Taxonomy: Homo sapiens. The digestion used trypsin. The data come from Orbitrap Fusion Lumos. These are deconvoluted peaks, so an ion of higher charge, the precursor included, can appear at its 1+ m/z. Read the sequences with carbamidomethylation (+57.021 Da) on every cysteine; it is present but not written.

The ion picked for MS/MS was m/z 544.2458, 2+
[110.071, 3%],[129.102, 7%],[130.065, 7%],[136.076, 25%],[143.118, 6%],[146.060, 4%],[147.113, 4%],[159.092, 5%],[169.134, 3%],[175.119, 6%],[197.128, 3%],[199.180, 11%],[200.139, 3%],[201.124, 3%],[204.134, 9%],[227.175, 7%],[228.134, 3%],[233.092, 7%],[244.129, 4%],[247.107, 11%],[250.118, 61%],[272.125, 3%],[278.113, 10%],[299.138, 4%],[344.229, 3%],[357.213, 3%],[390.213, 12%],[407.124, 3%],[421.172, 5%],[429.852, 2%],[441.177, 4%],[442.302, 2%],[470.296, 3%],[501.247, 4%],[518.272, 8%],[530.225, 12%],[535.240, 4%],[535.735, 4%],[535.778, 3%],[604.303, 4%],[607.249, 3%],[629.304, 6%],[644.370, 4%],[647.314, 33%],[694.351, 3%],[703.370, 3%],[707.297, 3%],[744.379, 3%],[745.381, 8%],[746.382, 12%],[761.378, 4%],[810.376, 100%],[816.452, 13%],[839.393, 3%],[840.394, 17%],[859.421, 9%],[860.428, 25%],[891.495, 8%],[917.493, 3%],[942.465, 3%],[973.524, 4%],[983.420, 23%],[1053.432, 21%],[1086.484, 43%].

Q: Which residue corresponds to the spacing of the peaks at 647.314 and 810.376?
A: Measured gap 163.062 versus residue mass 163.063: a match to tyrosine (Y).

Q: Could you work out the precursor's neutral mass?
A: Neutral mass: 1086.477 Da; formula: (m/z − 1.00728) × 2.

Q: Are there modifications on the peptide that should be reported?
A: No modification to report.

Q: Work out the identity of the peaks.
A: 147.113 = y1 +K, 204.134 = y2 +G, 390.213 = y3 +W, 518.272 = y4 +Q, 647.314 = y5 +E, 810.376 = y6 +Y, 278.113 = b2 +NY, 441.177 = b3 +Y, 129.102 = y1-H2O, 501.247 = y4-NH3, 629.304 = y5-H2O, 250.118 = a2, 535.240 = p-H2O^2, 535.735 = p-NH3^2, 421.172 = internal YEQ, 607.249 = internal YEQW, 136.076 = imm(Y), 159.092 = imm(W)

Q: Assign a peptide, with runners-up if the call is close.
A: NYYEQWGK
Est. probability: 99%